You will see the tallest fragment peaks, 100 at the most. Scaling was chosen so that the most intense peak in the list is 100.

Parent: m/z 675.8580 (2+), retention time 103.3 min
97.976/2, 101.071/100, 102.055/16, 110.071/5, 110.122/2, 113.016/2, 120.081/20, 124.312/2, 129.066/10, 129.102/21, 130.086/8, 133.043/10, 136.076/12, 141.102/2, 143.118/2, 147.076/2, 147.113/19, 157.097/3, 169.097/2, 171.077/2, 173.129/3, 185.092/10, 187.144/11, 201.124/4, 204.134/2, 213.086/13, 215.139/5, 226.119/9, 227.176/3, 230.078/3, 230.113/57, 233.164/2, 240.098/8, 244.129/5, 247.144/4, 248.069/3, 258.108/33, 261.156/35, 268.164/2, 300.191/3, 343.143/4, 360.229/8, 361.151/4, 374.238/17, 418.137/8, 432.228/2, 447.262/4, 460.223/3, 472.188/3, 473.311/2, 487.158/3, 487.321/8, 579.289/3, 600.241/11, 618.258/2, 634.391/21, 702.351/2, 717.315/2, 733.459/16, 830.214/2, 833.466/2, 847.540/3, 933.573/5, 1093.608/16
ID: (cam)-AEC(cam)SLVFIINK (confidence 80%); else AE(cam)C(cam)SLVFIINK (confidence 5%)
The fragments leave the site open.
From protein: Cytosol aminopeptidase (pepA, O25294); Protein's organism: Helicobacter pylori; Observed mass: 1349.701 Da
Peaks accounted for (first sequence): a1 at 101.07 | imm(E) at 102.06 | imm(F) at 120.08 | b1 at 129.07 | y1-H2O at 129.10 | y1-NH3 at 130.09 | imm(C(cam)) at 133.04 | y1 at 147.11 | int(SL-CO) at 173.13 | int(SL) at 201.12 | int(II) at 227.18 | a2 at 230.11 | b2-H2O at 240.10 | y2-NH3 at 244.13 | int(VF) at 247.14 | int(C(cam)S) at 248.07 | b2 at 258.11 | y2 at 261.16 | int(SLV) at 300.19 | int(C(cam)SL-H2O) at 343.14 | int(LVF) at 360.23 | int(C(cam)SL) at 361.15 | y3 at 374.24 | b3 at 418.14 | int(SLVF) at 447.26 | int(C(cam)SLV) at 460.22 | int(LVFI) at 473.31 | b4-H2O at 487.16 | y4 at 487.32 | b5-H2O at 600.24 | b5 at 618.26 | y5 at 634.39 | b6 at 717.32 | y6 at 733.46 | y8 at 933.57 | y9 at 1093.61

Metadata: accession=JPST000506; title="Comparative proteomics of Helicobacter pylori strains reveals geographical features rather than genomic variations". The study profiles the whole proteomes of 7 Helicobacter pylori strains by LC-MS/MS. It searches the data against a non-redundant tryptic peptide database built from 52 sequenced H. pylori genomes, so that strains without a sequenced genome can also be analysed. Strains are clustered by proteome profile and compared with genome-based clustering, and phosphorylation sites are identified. Sample conditions: organism: Helicobacter pylori. Digestion protease: trypsin.